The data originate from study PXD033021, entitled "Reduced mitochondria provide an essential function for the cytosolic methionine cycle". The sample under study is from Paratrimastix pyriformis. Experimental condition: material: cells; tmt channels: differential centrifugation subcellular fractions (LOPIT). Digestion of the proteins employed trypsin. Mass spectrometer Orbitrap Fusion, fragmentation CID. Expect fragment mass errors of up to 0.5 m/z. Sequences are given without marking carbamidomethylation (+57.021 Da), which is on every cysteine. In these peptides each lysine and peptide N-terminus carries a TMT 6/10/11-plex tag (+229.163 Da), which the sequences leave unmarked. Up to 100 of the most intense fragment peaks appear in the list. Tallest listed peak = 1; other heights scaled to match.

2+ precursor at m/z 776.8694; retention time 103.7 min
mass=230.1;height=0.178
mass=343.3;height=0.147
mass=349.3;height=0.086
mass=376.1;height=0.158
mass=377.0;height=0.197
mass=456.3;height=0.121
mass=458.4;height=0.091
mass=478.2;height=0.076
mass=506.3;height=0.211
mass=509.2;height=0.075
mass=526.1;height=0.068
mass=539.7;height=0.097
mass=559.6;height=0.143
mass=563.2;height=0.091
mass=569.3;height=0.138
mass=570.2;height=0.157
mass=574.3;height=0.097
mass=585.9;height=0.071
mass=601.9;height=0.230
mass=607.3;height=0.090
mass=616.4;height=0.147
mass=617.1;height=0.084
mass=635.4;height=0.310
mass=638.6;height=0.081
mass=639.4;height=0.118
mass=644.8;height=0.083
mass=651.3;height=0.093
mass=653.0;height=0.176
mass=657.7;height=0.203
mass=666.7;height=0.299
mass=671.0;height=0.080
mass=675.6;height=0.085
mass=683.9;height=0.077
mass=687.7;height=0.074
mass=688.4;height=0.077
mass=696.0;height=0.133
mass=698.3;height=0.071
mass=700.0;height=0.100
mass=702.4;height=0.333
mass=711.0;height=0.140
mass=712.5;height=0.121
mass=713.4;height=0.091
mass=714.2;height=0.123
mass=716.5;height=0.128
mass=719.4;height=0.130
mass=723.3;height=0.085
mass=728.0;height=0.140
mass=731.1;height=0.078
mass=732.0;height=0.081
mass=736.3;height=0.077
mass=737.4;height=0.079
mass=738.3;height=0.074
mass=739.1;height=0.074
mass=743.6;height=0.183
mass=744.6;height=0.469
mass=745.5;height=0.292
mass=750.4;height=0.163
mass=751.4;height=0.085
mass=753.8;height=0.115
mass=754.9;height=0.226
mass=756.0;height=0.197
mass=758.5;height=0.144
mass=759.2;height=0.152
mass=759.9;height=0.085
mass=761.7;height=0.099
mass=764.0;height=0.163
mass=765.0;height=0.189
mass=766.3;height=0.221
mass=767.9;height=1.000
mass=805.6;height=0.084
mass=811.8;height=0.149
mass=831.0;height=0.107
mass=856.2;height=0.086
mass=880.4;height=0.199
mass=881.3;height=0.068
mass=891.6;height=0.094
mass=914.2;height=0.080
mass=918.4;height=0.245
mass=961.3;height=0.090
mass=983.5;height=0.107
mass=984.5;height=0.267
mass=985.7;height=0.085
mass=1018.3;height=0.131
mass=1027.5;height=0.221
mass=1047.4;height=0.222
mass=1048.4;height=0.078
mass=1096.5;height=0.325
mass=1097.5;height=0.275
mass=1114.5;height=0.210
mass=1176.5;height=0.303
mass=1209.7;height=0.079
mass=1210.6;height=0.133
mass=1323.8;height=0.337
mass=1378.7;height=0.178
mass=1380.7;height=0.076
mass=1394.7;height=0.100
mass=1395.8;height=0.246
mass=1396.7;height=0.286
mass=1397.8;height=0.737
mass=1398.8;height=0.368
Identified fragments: [(918.4, "y7"), (1047.4, "y8 +E"), (1176.5, "y9 +E"), (506.3, "b2 +FE"), (635.4, "b3 +E"), (766.3, "b4 +M"), (880.4, "b5 +N"), (1027.5, "b6 +F"), (1114.5, "b7 +S"), (1378.7, "b9 +YT"), (509.2, "y4-NH3"), (1096.5, "b7-H2O"), (349.3, "a1"), (478.2, "a2"), (607.3, "a3"), (767.9, "p-H2O++"), (881.3, "b5 isotope"), (1048.4, "y8 isotope")]
Top hit: FEEMNFSYTR
Match confidence: 99%
Other candidates: none found
Mods: only the fixed ones; Chemical formula: C67[13C]4H102N15[15N]O21S; Monoisotopic mass: 1551.7231 Da; Precursor error: +0.8 ppm; Share of listed intensity explained: 25%; Backbone bonds with an ion: 8 of 9; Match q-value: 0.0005; Species: Paratrimastix pyriformis; Observed mass: 1551.724 Da